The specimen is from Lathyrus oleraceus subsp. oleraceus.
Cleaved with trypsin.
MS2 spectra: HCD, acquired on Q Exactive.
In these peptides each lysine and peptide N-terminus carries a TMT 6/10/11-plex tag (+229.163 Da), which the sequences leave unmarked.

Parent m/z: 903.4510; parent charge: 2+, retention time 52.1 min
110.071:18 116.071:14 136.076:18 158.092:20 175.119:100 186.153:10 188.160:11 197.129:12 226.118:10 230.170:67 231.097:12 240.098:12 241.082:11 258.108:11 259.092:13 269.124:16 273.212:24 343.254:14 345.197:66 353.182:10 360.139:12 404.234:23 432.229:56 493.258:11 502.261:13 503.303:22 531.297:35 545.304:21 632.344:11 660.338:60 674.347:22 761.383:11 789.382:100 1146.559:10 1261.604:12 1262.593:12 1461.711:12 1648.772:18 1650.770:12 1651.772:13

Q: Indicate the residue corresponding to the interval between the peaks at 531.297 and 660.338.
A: That is a gap of 129.041, so it matches glutamate (E) (residue mass 129.043).

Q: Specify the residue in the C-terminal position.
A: The residue is arginine (R).

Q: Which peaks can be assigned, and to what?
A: 175.119 -> y1, 545.304 -> y4, 674.347 -> y5, 1146.559 -> y9, 1461.711 -> y12, 345.197 -> b1, 432.229 -> b2, 531.297 -> b3, 660.338 -> b4, 789.382 -> b5, 1261.604 -> b9, 158.092 -> y1-NH3, 404.234 -> a2, 503.303 -> a3, 632.344 -> a4, 761.383 -> a5, 231.097 -> int(TE), 240.098 -> int(EQ-H2O), 241.082 -> int(EE-H2O), 258.108 -> int(EQ), 259.092 -> int(EE), 360.139 -> int(TEE), 230.170 -> whole tag

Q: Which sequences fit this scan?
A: DSVEEITEEQLER (confidence 0.99)

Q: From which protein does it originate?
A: NADPH-dependent aldehyde reductase 1 (KIW84_040221, A0A9D4X4R2, Pisum sativum), residues 141 to 153.

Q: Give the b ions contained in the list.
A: b1, b2, b3, b4, b5 and b9.

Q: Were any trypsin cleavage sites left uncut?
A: No missed sites.